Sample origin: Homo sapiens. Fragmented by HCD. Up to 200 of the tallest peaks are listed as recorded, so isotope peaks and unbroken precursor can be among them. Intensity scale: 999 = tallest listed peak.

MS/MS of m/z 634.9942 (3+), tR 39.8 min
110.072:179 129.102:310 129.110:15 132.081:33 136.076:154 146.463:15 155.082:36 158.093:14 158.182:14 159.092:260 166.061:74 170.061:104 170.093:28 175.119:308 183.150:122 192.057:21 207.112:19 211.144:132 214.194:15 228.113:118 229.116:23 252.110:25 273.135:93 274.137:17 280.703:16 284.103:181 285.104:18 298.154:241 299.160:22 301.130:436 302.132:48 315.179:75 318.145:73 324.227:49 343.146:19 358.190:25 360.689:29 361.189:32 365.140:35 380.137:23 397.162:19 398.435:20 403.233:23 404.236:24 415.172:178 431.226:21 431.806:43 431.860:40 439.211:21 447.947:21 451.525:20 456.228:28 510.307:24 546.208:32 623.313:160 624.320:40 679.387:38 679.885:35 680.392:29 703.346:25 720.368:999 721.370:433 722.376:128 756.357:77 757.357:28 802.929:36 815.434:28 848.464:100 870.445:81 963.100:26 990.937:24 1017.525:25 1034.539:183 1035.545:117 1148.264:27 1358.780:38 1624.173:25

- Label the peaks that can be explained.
  110.072 (immonium H), 136.076 (immonium Y), 155.082 (internal PG), 158.093 (y1-17), 159.092 (immonium W), 175.119 (y1), 183.150 (internal PL-28), 211.144 (internal PL), 229.116 (internal LD), 252.110 (internal HN), 273.135 (a2), 274.137 (a2 iso1), 301.130 (b2), 302.132 (b2 iso1), 318.145 (internal PGY), 324.227 (internal PLI), 343.146 (internal NMP), 360.689 (y6^2), 397.162 (b3-18), 403.233 (y3), 415.172 (b3), 431.226 (internal PGYL), 456.228 (internal NMPL), 510.307 (internal PLIW), 546.208 (b4), 623.313 (y5), 624.320 (y5 iso1), 679.387 (y11^2), 679.885 (y11^2 iso1), 680.392 (y11^2 iso2), 703.346 (y6-17), 720.368 (y6), 721.370 (y6 iso1), 722.376 (y6 iso2), 756.357 (b6), 757.357 (b6 iso1), 848.464 (y7), 870.445 (y14^2), 1017.525 (y8-17), 1034.539 (y8), 1035.545 (y8 iso1)

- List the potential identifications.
  YHNMPLIWKPGYLDR (prob. 99%)

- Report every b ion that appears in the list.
  b2, b3, b4 and b6.

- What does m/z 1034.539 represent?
  The annotation at m/z 1034.539 is y8, which stands for the last 8 residues (WKPGYLDR), charge 1+.

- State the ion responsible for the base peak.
  The ion y6 gives the peak at m/z 720.368; it corresponds to the last 6 residues (PGYLDR), charge 1+.

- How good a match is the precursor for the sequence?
  Computed m/z 634.9943, giving -0.2 ppm error.